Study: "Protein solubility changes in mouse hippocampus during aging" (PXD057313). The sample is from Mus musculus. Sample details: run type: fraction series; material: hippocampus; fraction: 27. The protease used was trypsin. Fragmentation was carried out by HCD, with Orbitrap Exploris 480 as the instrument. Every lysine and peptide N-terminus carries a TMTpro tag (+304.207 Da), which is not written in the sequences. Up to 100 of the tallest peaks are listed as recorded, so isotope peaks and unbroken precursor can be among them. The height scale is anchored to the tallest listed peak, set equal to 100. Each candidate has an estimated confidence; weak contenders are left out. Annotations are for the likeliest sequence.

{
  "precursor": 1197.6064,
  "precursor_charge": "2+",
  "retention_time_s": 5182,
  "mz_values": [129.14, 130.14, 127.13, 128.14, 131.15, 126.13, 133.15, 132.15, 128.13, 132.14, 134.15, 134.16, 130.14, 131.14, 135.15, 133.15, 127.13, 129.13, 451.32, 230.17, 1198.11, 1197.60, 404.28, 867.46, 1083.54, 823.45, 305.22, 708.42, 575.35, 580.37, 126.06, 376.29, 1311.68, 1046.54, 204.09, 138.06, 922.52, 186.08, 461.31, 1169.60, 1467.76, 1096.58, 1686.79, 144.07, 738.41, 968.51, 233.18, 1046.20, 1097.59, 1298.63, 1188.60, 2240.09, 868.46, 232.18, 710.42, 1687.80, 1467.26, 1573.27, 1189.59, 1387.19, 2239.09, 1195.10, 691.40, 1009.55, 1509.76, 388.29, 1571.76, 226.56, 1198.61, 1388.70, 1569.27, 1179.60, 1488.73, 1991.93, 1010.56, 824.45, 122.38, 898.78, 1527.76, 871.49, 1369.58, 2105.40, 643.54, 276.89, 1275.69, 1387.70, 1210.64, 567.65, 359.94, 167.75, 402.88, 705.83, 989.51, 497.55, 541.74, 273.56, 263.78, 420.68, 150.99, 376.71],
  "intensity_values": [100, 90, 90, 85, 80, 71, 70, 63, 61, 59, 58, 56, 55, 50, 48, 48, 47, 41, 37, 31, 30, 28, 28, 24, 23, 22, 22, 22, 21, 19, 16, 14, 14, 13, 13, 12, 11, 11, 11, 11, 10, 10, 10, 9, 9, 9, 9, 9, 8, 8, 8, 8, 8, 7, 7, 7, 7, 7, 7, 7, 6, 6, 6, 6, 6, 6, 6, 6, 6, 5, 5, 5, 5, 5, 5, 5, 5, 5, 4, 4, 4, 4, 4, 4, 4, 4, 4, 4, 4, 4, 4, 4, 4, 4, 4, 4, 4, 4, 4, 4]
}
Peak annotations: 126.13: reporter ion | 127.13: reporter ion | 127.13: reporter ion | 128.13: reporter ion | 128.14: reporter ion | 129.13: reporter ion | 129.14: reporter ion | 130.14: reporter ion | 130.14: reporter ion | 131.14: reporter ion | 131.15: reporter ion | 132.14: reporter ion | 132.15: reporter ion | 133.15: reporter ion | 133.15: reporter ion | 134.15: reporter ion | 134.16: reporter ion | 135.15: reporter ion | 305.22: cleaved tag | 376.29: a1 | 404.28: b1 | 451.32: y1 | 461.31: b2 | 575.35: b3 | 580.37: y2 | 691.40: y3-NH3 | 708.42: y3 | 710.42: a4 | 738.41: b4 | 823.45: y4 | 824.45: y4 13C | 867.46: b5 | 868.46: b5 13C | 922.52: y5 | 968.51: b6 | 1009.55: y6 | 1010.56: y6 13C | 1083.54: b7 | 1096.58: y7 | 1097.59: y7 13C | 1188.60: parent-H2O^2+ | 1210.64: y8 | 1298.63: b9 | 1311.68: y9 | 1527.76: y11 | 1571.76: b12 | 1686.79: b13 | 1687.80: b13 13C
Likeliest peptide: VGNYETDTNSSVDQEK (very strong)
Mods: only the fixed ones | Formula: C88[13C]14H162N22[15N]4O39 | Mass error: +5.8 ppm | Matched intensity: 80% | From protein: EH domain-binding protein 1 (Ehbp1, Q69ZW3) | Taxon: Mus musculus